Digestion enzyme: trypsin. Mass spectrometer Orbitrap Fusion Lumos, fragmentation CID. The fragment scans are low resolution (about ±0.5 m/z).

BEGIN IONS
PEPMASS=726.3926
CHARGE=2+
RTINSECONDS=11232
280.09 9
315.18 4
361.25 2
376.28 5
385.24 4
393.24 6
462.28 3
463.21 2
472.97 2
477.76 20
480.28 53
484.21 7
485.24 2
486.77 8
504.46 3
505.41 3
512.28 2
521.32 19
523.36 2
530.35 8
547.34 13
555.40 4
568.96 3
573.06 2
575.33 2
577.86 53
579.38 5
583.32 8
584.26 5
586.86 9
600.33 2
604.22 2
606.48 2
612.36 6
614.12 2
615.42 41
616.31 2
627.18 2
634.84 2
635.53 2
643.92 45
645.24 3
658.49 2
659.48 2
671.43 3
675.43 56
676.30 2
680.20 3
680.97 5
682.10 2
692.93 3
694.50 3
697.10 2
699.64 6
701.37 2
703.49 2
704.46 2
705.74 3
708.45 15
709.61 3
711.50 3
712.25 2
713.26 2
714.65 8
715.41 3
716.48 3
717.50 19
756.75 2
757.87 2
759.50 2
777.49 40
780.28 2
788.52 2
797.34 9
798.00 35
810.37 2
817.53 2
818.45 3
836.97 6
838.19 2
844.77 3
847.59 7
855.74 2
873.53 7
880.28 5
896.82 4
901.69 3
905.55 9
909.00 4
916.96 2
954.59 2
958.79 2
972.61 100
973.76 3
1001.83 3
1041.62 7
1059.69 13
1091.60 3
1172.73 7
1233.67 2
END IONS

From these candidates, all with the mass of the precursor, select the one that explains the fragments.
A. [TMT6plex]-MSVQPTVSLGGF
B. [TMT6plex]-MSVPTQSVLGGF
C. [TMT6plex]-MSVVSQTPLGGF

[TMT6plex]-MSVQPTVSLGGF, candidate A.

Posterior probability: 0.99
Peaks accounted for: y3 at 280.09 | b1 at 361.25 | y4 at 393.24 | y5-H2O at 462.28 | y5 at 480.28 | b3 at 547.34 | y6 at 579.38 | b4 at 675.43 | b4 iso1 at 676.30 | p-H2O++ at 717.50 | y8-H2O at 759.50 | y8 at 777.49 | b6 at 873.53 | y9 at 905.55 | b7 at 972.61 | b7 iso1 at 973.76 | b8-H2O at 1041.62 | b8 at 1059.69 | y11 at 1091.60 | b9 at 1172.73